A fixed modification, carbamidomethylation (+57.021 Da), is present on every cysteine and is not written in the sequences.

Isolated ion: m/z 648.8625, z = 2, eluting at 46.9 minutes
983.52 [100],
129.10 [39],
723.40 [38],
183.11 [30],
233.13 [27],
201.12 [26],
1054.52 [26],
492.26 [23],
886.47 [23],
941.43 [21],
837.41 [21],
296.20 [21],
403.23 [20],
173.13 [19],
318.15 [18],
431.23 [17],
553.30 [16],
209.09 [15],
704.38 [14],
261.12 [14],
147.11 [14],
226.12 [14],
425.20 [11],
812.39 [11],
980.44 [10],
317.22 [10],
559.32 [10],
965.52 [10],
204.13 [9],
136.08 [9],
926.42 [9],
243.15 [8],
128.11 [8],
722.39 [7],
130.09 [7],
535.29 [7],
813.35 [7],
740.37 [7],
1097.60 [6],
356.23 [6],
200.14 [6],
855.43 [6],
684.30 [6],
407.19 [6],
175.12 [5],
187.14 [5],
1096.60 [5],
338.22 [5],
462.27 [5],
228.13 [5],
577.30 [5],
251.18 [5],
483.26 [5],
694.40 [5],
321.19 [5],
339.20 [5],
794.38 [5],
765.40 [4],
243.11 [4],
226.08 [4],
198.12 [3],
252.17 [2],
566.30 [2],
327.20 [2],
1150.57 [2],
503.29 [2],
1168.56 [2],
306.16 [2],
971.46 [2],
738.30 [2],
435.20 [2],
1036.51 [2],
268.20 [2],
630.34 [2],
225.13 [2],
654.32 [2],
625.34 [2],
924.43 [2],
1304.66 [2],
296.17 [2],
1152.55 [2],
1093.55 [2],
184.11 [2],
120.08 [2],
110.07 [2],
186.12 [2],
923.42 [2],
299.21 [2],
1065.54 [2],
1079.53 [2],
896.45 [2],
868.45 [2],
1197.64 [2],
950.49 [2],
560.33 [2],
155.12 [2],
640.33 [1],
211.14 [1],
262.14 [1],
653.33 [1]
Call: VTIPYGIKYDK (99%)
Modified residues: none
Formula: C62H97N13O17
Theoretical neutral mass: 1295.7125 Da
Explained intensity: 59%
Bonds covered: 8 of 10
Precursor neutral mass: 1295.710 Da
Peak labels:
* 129.10 = y(1)-H2O
* 130.09 = y(1)-NH3
* 136.08 = immonium Y
* 147.11 = y(1)
* 173.13 = a(2)
* 183.11 = b(2)-H2O
* 201.12 = b(2)
* 211.14 = internal IP
* 233.13 = internal PY-CO
* 261.12 = internal PY
* 262.14 = y(2)
* 296.20 = b(3)-H2O
* 299.21 = internal GIK
* 318.15 = internal PYG
* 407.19 = y(3)-H2O
* 425.20 = y(3)
* 431.23 = internal IPYG
* 462.27 = internal YGIK
* 483.26 = y(8)-H2O++
* 492.26 = y(8)++
* 535.29 = y(4)-H2O
* 553.30 = y(4)
* 559.32 = internal PYGIK
* 722.39 = internal PYGIKY
* 723.40 = y(6)
* 886.47 = y(7)
* 965.52 = y(8)-H2O
* 983.52 = y(8)
* 1096.60 = y(9)
* 1097.60 = y(9) iso1

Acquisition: The sample was prepared from Homo sapiens. Proteins were digested with trypsin. Fragment ions were generated by HCD.